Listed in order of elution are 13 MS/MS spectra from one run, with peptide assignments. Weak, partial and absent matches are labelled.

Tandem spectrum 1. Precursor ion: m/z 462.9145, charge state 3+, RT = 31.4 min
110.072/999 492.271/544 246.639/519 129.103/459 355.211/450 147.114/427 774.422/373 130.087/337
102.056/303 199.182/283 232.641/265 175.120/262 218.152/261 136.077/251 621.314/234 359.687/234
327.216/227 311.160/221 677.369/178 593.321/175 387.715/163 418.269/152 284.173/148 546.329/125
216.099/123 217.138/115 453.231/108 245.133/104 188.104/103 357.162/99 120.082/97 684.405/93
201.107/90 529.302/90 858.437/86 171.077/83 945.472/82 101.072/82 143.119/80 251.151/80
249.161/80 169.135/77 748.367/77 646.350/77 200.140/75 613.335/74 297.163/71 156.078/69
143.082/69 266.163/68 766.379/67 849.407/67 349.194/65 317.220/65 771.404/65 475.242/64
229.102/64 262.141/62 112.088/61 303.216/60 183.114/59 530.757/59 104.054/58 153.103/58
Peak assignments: 147.114 y1 +K, 284.173 y2 +H, 613.335 y5 +SEI, 771.404 y7 +SA, 858.437 y8 +S, 945.472 y9 +S, 529.302 b5, 129.103 y1-18, 130.087 y1-17, 266.163 y2-18, 199.182 a2, 102.056 imm E, 110.072 imm H
Proposed sequence: LINTSSSASEIHK, near certain

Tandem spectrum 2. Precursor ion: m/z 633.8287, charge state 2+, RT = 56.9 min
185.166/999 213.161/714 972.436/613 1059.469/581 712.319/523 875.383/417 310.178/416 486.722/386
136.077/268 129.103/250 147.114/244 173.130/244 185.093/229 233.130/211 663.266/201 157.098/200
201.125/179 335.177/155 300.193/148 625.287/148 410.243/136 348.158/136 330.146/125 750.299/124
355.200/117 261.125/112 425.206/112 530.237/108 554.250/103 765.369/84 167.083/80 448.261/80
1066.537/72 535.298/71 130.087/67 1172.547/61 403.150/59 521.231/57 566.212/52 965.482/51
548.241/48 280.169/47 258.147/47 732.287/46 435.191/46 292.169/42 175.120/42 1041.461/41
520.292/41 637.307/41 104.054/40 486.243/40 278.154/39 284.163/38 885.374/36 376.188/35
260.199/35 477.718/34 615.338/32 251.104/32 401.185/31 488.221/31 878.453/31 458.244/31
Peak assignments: 175.120 y1 +R, 637.307 y5, 765.369 y6 +Q, 878.453 y7 +L, 965.482 y8 +S, 1066.537 y9 +T, 201.125 b2 +SI, 284.163 b3-18, 173.130 a2, 136.077 imm Y
Proposed sequence: SITSLQNYANR, very likely

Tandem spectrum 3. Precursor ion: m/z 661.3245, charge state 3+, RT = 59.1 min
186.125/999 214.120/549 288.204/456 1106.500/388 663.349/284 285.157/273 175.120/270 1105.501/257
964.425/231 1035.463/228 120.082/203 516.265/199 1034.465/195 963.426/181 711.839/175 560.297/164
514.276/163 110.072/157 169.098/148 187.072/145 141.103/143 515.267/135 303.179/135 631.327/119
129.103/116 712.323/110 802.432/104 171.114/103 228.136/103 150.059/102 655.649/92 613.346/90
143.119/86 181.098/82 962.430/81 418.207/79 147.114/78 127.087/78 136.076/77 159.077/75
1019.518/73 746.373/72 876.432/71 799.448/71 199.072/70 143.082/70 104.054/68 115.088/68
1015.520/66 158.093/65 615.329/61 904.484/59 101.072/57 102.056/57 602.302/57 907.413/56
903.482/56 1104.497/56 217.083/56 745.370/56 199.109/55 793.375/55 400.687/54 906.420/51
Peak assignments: 175.120 y1 +R, 560.297 y5, 400.687 b7^2+, 711.839 b13^2+, 158.093 y1-17, 655.649 p-17^3+, 102.056 imm E
Proposed sequence: RGGEDREPAPELDWGAAR, toss-up

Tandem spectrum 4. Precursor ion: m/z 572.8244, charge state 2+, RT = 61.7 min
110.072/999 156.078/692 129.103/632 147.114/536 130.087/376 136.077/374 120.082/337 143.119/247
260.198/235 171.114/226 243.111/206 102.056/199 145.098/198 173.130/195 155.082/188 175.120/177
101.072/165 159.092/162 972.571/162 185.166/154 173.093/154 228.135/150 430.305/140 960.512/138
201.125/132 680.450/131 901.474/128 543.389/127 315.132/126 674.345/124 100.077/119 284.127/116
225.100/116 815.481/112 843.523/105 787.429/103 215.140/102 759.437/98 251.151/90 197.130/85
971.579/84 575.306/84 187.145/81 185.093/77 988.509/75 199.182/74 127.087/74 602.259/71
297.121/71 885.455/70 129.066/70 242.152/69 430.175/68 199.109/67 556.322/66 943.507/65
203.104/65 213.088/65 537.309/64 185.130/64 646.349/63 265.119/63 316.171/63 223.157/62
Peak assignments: 147.114 y1 +K, 260.198 y2 +L, 430.305 y4 +GL, 543.389 y5 +I, 680.450 y6 +H, 537.309 y9^2+ +TEY, 173.093 b2 +AT, 602.259 b5 +EYH, 885.455 b8 +IGL, 129.103 y1-18, 130.087 y1-17, 155.082 b2-18, 284.127 b3-18, 145.098 a2, 430.175 int(EYH), 102.056 imm E, 110.072 imm H, 136.077 imm Y
Proposed sequence: ATEYHIGLLK, near certain

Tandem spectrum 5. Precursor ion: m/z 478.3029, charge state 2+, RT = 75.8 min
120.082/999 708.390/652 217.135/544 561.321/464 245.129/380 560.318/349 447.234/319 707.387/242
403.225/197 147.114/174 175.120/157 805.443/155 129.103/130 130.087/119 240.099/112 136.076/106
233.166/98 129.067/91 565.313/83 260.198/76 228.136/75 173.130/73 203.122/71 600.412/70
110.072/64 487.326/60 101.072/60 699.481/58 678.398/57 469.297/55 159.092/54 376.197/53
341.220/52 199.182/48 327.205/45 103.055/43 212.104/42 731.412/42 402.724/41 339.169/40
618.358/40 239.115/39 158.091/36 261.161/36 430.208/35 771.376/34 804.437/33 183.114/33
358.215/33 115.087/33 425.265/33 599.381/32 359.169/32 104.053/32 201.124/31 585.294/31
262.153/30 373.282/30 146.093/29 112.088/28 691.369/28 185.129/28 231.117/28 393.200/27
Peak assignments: 147.114 y1 +K, 260.198 y2 +L, 373.282 y3 +L, 487.326 y4 +N, 600.412 y5 +L, 699.481 y6 +V, 129.103 y1-18, 130.087 y1-17, 239.115 b2-18, 240.099 b2-17, 339.169 b3-17, 565.313 b5-18, 678.398 b6-18, 101.072 a1, 469.297 p-18^2+
Proposed sequence: QQVLNLLK, very likely

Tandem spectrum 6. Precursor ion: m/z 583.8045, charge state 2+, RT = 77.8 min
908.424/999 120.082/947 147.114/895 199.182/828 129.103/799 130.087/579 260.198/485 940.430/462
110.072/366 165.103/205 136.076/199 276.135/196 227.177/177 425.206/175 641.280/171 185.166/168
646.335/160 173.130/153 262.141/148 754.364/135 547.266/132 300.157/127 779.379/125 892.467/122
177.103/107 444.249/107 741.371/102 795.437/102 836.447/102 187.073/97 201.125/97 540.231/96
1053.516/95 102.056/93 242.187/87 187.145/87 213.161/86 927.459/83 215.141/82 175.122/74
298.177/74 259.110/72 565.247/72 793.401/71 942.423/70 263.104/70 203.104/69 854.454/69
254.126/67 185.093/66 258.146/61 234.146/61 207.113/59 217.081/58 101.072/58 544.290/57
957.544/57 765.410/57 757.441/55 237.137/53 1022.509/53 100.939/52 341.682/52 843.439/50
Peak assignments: 147.114 y1 +K, 262.141 y2 +D, 425.206 y3 +Y, 540.231 y4 +D, 641.280 y5 +T, 754.364 y6 +L, 940.430 y8 +GE, 1053.516 y9 +L, 227.177 b2 +LL, 129.103 y1-18, 130.087 y1-17, 199.182 a2, 300.157 int(LGE), 102.056 imm E, 136.076 imm Y
Proposed sequence: LLGELTDYDK, near certain

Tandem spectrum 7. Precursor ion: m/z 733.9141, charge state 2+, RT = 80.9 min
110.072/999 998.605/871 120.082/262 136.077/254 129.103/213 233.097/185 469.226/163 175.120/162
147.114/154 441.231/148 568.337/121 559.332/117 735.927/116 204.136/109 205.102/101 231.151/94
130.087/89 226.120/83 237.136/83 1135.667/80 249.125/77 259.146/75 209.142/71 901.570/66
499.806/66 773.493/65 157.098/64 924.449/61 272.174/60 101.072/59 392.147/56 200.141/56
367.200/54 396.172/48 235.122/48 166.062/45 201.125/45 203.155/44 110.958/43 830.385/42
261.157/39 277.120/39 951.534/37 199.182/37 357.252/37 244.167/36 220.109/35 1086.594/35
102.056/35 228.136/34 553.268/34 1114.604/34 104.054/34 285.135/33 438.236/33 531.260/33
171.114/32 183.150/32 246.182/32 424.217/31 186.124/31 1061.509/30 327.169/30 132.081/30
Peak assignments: 175.120 y1 +R, 773.493 y7, 998.605 y9 +PQ, 499.806 y9^2+, 1135.667 y10 +H, 568.337 y10^2+, 233.097 b2 +TM, 469.226 b4 +VH, 559.332 y10-18^2+, 205.102 a2, 441.231 a4, 201.125 int(LS), 209.142 int(VH-28), 226.120 int(PQ), 235.122 int(HP), 237.136 int(VH), 327.169 int(PQT), 101.072 imm Q, 104.054 imm M, 110.072 imm H
Proposed sequence: TMVHPQTLSAILR, very likely

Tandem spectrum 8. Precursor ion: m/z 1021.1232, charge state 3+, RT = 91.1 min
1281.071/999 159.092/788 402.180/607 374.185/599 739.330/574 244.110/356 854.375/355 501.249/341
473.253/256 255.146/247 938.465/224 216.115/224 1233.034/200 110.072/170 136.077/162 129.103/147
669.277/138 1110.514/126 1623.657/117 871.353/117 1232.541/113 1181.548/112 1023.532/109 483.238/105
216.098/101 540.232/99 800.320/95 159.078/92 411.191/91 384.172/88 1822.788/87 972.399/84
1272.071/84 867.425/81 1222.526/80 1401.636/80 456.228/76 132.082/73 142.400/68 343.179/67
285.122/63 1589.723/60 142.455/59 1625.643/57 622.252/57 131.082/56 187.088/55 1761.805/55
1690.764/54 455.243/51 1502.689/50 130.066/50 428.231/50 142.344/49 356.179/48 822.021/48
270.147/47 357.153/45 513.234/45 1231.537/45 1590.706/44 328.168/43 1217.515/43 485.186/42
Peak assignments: 255.146 y2 +HV, 513.234 y4 +EE, 739.330 y6 +PE, 867.425 y7 +K, 938.465 y8 +A, 1110.514 y10 +GD, 1181.548 y11 +A, 1401.636 y13 +GY, 1502.689 y14 +T, 1589.723 y15 +S, 1690.764 y16 +T, 1761.805 y17 +A, 1232.541 y23^2+, 1281.071 y24^2+ +P, 159.078 b2 +SA, 216.098 b3 +G, 402.180 b4 +W, 501.249 b5 +V, 384.172 b4-18, 483.238 b5-18, 131.082 a2, 374.185 a4, 473.253 a5, 216.115 int(GW-28), 244.110 int(GW), 343.179 int(GWV), 411.191 int(PPSE), 540.232 int(PPSEE), 622.252 int(PEEEH), 669.277 int(PPSEEE), 110.072 imm H, 136.077 imm Y, 159.092 imm W, 1233.034 y23^2+ M+1
Proposed sequence: SAGWVPPSEEEMATSTGYAGDAKPEEEHV, near certain

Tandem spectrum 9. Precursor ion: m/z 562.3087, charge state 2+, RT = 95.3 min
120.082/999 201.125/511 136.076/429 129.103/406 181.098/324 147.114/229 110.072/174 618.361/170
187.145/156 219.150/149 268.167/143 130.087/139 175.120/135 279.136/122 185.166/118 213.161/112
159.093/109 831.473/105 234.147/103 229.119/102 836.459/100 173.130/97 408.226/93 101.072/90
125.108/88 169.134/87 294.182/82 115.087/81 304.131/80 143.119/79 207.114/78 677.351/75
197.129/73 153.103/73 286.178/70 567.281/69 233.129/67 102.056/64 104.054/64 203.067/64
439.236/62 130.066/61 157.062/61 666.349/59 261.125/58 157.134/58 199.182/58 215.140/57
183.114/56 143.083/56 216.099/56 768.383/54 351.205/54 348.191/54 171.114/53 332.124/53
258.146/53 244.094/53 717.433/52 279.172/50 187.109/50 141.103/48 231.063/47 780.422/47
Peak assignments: 147.114 y1 +K, 780.422 y6, 439.236 y7^2+ +P, 129.103 y1-18, 130.087 y1-17, 219.150 a2, 102.056 imm E, 120.082 imm F, 136.076 imm Y
Proposed sequence: FVPYLEIDK, very likely

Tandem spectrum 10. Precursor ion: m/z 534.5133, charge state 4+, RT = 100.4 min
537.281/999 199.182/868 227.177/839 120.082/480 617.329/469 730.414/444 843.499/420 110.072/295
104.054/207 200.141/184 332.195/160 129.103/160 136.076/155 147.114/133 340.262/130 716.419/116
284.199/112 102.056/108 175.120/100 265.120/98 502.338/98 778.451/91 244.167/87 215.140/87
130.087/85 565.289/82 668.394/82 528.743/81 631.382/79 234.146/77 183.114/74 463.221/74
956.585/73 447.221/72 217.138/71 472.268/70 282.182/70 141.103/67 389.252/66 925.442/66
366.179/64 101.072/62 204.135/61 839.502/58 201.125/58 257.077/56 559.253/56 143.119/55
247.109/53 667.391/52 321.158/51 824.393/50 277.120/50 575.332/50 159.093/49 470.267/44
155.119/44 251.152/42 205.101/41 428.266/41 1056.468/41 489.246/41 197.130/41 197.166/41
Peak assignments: 147.114 y1 +K, 234.146 y2 +S, 565.289 y5 +HGH, 824.393 y7 +MQ, 925.442 y8 +T, 463.221 y8^2+, 1056.468 y9 +M, 528.743 y9^2+, 129.103 y1-18, 130.087 y1-17, 200.141 a2, 101.072 imm Q, 102.056 imm E, 104.054 imm M, 110.072 imm H
Proposed sequence: NLDLHMIEIMTMQHGHSK, very likely
Apparently also in the isolation window: ILILGLDGAGK (2+), giving 204.135 y2, 227.177 b2, 332.195 y4, 340.262 b3, 447.221 y5, 617.329 y7, 730.414 y8, 843.499 y9, 956.585 y10

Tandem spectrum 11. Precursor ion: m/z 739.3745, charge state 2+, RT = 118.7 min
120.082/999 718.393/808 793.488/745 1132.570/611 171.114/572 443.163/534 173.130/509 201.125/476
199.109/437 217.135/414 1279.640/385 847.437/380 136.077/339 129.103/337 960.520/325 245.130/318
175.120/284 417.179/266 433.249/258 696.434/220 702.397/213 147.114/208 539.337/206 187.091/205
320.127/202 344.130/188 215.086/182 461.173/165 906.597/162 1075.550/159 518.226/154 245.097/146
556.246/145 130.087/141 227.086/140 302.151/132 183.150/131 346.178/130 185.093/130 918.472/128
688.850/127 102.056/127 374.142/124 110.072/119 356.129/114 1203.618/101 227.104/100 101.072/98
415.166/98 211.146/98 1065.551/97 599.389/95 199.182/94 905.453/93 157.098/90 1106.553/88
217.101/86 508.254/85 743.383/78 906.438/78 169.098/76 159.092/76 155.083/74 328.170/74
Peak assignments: 175.120 y1 +R, 508.254 y4 +GFE, 718.393 y6 +PL, 847.437 y7 +E, 960.520 y8 +I, 1075.550 y9 +D, 1132.570 y10 +G, 1279.640 y11 +F, 688.850 y12^2+ +P, 199.109 b2 +TP, 346.178 b3 +F, 518.226 b5 +GD, 328.170 b3-18, 171.114 a2, 302.151 int(PFG), 320.127 int(FGD), 417.179 int(PFGD), 102.056 imm E, 120.082 imm F
Proposed sequence: TPFGDIEPLGFER, near certain

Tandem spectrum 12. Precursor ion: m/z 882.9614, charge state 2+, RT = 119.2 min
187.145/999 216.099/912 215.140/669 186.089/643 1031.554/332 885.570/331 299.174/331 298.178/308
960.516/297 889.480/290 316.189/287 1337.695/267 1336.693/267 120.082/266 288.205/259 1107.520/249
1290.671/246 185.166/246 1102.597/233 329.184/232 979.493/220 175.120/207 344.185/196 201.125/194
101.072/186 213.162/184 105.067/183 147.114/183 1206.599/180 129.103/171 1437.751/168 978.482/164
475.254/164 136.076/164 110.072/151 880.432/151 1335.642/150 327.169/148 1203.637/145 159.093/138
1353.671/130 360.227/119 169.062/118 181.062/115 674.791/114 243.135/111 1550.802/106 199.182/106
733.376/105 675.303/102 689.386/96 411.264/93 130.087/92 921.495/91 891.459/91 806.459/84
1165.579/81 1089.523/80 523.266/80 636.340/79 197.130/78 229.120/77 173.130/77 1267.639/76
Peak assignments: 147.114 y1 +K, 733.376 y7, 880.432 y8 +F, 979.493 y9 +V, 1165.579 y10 +W, 1353.671 y12 +ST, 186.089 b2 +GQ, 299.174 b3 +L, 129.103 y1-18, 130.087 y1-17, 1335.642 y12-18, 169.062 b2-17, 216.099 int(GGT), 101.072 imm Q, 110.072 imm H, 120.082 imm F, 159.093 imm W
Proposed sequence: GQLLSTWVFGGTHSFK, near certain

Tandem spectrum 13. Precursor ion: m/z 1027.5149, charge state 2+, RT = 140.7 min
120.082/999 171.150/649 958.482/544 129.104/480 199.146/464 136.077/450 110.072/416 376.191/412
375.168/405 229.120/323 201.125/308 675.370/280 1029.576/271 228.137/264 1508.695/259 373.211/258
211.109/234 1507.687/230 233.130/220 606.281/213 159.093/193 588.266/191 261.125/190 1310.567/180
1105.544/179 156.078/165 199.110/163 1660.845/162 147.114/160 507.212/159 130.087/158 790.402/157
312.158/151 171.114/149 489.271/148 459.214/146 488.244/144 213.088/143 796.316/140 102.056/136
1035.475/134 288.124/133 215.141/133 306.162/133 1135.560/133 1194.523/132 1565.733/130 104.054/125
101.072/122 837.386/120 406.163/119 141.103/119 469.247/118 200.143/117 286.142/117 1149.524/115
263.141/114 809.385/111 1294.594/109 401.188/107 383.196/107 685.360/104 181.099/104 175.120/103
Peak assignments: 147.114 y1 +K, 373.211 y3 +PE, 488.244 y4 +D, 1135.560 y10, 1508.695 y14, 1565.733 y15 +G, 229.120 b2 +(ac)-SV, 376.191 b3 +F, 489.271 b4 +L, 129.104 y1-18, 130.087 y1-17, 1660.845 y16-18, 211.109 b2-18, 102.056 a1, 201.125 a2, 101.072 imm Q, 120.082 imm F
Proposed sequence: (ac)-SVFLGSSAQFSQATIDPEK, very likely

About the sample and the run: This one is from Candida albicans. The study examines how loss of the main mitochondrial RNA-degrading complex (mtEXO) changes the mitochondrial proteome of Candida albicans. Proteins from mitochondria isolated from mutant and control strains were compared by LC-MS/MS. Sample details: material: isolated mitochondria; extract: FASP trypsin digest. For digestion, trypsin was used. The fragmentation method was HCD, and the measurements were made on LTQ Orbitrap Elite.